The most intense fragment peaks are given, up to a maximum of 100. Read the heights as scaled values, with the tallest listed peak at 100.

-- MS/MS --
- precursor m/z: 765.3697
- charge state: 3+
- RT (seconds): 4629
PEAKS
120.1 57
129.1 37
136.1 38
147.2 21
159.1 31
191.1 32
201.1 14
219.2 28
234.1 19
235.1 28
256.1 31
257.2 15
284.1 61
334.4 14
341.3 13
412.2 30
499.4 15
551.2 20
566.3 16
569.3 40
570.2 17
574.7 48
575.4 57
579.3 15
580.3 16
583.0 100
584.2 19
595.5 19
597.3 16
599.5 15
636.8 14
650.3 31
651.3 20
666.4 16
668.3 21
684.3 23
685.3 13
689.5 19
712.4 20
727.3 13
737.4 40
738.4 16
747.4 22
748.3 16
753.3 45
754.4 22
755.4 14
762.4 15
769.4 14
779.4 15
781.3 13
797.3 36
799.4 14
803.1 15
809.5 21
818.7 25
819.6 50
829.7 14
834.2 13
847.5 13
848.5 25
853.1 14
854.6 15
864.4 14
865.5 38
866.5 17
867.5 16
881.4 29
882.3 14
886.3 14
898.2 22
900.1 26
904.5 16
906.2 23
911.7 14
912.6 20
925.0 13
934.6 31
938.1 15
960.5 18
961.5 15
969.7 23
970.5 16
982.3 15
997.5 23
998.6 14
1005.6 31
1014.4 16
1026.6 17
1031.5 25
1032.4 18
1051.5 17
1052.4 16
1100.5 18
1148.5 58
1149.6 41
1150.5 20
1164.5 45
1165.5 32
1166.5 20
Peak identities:
ion	m/z
y1 +K	147.2
y2 +S	234.1
y5 +MTL	579.3
y7 +GT	737.4
y8 +Q	865.5
y9 +W	1051.5
y10 +P[Oxidation]	1164.5
y10(2+)	583.0
b2 +AF	219.2
b6	684.3
b7 +I	797.3
b8 +Y	960.5
b9 +A	1031.5
y1-H2O	129.1
b2-H2O	201.1
b9-NH3	1014.4
a2	191.1
b13(2+) or b7-H2O	779.4
immonium F	120.1
immonium Y	136.1
immonium W	159.1
b6 isotope	685.3
y7 isotope	738.4
y8 isotope	866.5
b9 isotope	1032.4
y10 isotope	1165.5
Peptide call: AFCSFQIYAVP[Oxidation]WQGTMTLSK [moderate, 75%] or AFCSFQIYAVPWQGTM[Oxidation]TLSK [very weak, 20%]
Protein: Cystatin-C (CST3, P01034); Residues: 121-140; Protein's organism: Homo sapiens

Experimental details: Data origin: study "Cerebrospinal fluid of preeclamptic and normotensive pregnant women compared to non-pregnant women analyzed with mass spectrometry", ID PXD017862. The sample was prepared from Homo sapiens. Protein digestion was performed with trypsin. Recorded with HCD fragmentation (instrument: Orbitrap Fusion Lumos). The fragment scans are low resolution (about ±0.5 m/z).